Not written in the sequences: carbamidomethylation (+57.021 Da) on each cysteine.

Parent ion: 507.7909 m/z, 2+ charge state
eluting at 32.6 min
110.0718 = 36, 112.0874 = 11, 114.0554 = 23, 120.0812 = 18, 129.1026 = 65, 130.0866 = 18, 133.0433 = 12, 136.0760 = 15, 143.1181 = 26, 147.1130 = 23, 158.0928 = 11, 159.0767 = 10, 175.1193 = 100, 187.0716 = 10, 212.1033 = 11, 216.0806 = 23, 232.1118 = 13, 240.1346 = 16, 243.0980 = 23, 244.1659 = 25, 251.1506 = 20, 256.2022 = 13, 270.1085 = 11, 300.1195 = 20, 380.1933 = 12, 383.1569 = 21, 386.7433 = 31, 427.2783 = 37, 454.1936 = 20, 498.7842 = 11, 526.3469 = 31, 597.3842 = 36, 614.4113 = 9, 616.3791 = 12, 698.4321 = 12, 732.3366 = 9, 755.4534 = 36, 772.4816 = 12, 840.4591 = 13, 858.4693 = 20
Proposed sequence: [+42.0106]-EAGTRAVLR
Chance of being right: 55%
Alternative assignments: [+42.0106]-EAGRTAVLR 20%
Precursor neutral mass: 1013.567 Da
Peak annotations for the first candidate: 175.12 y1, 614.41 y5, 772.48 y7, 386.74 y7++, 243.10 b2, 300.12 b3, 840.46 b8, 158.09 y1-NH3, 597.38 y5-NH3, 698.43 y6-NH3, 755.45 y7-NH3, 383.16 b4-H2O, 498.78 prec-H2O++, 112.09 Imm-R-NH3

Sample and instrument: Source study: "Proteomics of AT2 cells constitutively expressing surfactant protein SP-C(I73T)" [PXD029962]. Organism: Mus musculus. The sample: strain: C57BL/6J; material: isolated lung alveolar type 2 cells; genotype: wild type (WT/CreERT). Digestion enzyme: trypsin. The measurements used Q Exactive HF as the mass spectrometer and HCD for fragmentation.